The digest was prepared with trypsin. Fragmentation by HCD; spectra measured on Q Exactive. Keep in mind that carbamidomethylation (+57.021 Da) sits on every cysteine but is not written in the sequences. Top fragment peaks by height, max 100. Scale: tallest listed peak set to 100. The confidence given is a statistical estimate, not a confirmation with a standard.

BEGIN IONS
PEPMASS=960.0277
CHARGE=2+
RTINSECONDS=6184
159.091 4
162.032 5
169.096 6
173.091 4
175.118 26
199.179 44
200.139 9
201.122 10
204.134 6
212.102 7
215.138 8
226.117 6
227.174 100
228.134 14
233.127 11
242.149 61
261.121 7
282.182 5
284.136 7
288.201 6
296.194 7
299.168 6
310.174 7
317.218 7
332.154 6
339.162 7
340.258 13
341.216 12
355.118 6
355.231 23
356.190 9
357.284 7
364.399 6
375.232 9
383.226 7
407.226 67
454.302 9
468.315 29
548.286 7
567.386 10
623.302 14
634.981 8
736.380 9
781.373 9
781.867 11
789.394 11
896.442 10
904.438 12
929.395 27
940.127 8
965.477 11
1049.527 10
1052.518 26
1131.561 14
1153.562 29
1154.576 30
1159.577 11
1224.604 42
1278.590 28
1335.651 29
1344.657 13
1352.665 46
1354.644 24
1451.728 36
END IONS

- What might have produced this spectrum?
  LLLQVQATSTQITDPYK (confident, 99%)

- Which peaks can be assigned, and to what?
  173.091 → internal AT
199.179 → a(2)+
200.139 → internal QV-CO
215.138 → internal IT
227.174 → b(2)+
228.134 → internal QV
233.127 → internal PY-CO
242.149 → internal LQ
261.121 → internal PY
299.168 → internal VQA
310.174 → y(2)+
340.258 → b(3)+
341.216 → internal LQV
355.231 → internal LLQ
356.190 → internal QVQ
407.226 → y(3)+
454.302 → internal LLQV
468.315 → b(4)+
567.386 → b(5)+
623.302 → y(5)+
736.380 → y(6)+
965.477 → y(8)+
1052.518 → y(9)+
1153.562 → y(10)+
1224.604 → y(11)+
1335.651 → y(12)-NH3+
1352.665 → y(12)+
1451.728 → y(13)+

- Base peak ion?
  m/z 227.174 is b(2)+: the first 2 residues (LL), charge 1+.

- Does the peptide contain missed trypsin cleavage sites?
  None were missed.

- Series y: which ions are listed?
  y2, y3, y5, y6, y8, y9, y10, y11, y12 and y13.

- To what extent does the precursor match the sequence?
  Error -0.2 ppm vs. calculated m/z 960.0278.